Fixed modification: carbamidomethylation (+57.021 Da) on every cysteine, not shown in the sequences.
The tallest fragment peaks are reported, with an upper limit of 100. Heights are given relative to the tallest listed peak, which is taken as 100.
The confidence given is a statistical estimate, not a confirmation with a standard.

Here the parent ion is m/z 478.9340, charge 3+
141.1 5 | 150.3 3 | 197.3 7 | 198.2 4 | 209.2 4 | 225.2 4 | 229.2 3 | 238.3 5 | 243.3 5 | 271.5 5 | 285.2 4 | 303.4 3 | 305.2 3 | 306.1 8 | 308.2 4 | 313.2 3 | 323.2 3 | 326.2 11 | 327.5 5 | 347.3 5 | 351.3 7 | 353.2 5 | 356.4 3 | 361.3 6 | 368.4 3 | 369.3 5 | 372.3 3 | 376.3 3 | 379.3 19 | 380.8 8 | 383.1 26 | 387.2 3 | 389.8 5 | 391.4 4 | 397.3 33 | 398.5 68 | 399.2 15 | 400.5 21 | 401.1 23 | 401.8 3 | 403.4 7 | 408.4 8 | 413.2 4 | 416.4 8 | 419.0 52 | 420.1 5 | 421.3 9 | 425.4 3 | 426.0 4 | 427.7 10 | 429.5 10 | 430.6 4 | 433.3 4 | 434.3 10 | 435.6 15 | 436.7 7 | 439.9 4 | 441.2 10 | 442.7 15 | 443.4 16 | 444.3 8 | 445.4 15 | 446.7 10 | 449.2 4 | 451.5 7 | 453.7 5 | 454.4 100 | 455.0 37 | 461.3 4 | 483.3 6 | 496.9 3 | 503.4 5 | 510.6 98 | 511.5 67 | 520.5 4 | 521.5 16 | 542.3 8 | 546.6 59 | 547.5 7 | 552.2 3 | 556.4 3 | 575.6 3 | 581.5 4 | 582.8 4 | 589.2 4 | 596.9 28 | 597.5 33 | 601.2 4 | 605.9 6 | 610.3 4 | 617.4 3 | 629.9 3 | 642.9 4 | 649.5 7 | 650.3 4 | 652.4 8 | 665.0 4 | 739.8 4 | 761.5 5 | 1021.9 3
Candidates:
1. EITALAPSTM[Dioxidation]KIK 70%
Precursor neutral mass: 1433.780 Da
What each peak is:
326.2 → b3-H2O
397.3 → b4-H2O
398.5 → y11+++
419.0 → y7++
442.7 → b9++
445.4 → y8-H2O++
454.4 → y8++
510.6 → y9++
546.6 → y10++
596.9 → y11++
652.4 → y5

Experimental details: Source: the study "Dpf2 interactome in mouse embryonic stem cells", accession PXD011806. Sample: Mus musculus. Formaldehyde cross-linking, high-salt lysis, FLAG affinity purification, 3xFLAG peptide elution, SDS-PAGE with whole lanes cut into 7-24 bands, in-gel trypsin digestion. The sample: strain: E14; material: embryonic stem cells; extract: formaldehyde cross-linked FLAG affinity purification eluate, all gel bands. For digestion, trypsin was used. MS/MS on LTQ Orbitrap Velos, fragmentation by CID. The fragment scans are low resolution (about ±0.5 m/z).